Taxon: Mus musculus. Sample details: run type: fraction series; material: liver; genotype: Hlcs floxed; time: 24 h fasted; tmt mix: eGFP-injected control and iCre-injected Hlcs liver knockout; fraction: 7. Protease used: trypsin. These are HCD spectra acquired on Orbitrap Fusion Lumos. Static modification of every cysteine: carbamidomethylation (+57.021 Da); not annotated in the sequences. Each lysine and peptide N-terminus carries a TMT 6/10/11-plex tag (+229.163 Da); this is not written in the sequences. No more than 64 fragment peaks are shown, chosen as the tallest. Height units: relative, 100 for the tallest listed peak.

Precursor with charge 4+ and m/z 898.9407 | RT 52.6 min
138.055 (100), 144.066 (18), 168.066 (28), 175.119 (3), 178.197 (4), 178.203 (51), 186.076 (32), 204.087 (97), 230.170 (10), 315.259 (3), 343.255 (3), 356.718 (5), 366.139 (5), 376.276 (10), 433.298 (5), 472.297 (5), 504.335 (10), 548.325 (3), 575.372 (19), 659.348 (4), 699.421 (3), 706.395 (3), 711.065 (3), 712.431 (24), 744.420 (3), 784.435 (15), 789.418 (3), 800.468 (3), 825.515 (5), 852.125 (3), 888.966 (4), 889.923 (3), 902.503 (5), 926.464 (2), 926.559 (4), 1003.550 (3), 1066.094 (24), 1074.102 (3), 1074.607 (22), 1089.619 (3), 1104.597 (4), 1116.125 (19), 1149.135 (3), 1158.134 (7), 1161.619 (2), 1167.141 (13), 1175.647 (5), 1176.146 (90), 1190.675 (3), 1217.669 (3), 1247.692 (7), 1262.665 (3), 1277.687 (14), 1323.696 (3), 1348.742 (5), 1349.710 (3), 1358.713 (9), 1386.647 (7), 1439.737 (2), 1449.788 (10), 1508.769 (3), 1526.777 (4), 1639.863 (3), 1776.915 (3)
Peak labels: 138.06 HexNAc fragment oxonium, 144.07 HexNAc fragment oxonium, 168.07 HexNAc-2H2O oxonium, 186.08 HexNAc-H2O oxonium, 204.09 HexNAc oxonium, 230.17 cleaved tag, 315.26 a1, 343.26 b1, 356.72 y4(2+), 366.14 HexHexNAc oxonium, 376.28 y1, 472.30 b2, 504.34 y2, 575.37 y3, 699.42 b4, 712.43 y4, 784.44 Y1(3+), 800.47 b5, 825.52 y5, 852.13 Y2(3+), 926.56 y6, 1074.61 Y0(2+), 1089.62 y7, 1176.15 Y1(2+), 1190.68 y8, 1247.69 y9, 1277.69 Y2(2+), 1323.70 b10, 1348.74 y10, 1358.71 Y3(2+), 1439.74 Y4(2+), 1449.79 y11
ID: LENITTGTYTIHAQK, glycosylated (about 1445 Da of glycan, composition uncertain)
Assignment confidence: good
Other candidates: none